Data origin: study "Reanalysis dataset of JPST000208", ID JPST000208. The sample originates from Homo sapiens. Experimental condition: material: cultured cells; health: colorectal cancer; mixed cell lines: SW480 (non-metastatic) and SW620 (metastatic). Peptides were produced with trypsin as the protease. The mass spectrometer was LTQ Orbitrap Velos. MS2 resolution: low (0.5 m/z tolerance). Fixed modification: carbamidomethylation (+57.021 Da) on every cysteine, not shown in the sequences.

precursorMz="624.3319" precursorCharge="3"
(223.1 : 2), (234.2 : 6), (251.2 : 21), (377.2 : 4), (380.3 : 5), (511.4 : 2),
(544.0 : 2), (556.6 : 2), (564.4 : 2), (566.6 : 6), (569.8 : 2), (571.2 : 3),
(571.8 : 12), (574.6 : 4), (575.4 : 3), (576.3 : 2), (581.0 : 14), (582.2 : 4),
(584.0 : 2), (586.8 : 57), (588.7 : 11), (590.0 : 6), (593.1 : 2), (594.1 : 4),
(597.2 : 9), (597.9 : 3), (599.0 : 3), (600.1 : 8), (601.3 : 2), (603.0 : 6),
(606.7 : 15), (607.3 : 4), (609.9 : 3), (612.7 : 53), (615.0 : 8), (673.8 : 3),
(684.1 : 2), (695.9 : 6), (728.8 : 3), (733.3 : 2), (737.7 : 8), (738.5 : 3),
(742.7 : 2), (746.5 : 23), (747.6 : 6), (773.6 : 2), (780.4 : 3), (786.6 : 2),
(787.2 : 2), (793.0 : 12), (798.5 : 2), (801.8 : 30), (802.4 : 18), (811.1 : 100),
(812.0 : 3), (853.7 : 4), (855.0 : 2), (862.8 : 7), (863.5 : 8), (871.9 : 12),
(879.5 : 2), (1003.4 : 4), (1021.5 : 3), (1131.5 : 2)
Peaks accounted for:
223.1 a2
251.2 b2
377.2 y3
380.3 b3
511.4 y8++
581.0 y14-H2O+++ or y14-NH3+++
586.8 y14+++
695.9 y11++
733.3 y6
746.5 y12++
798.5 b13++
801.8 y13-H2O++
811.1 y13++
1021.5 y8
Best match: LHETLKQCQDLKTEK
Probability: 99%
Alternatives: none in contention
Modifications: only the fixed ones; Intensity explained: 48%; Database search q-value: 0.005; Species: Homo sapiens; Neutral mass: 1869.974 Da; Residues the ladder does not order: L5-Q7, C8-Q9, D10-K12, E14-K15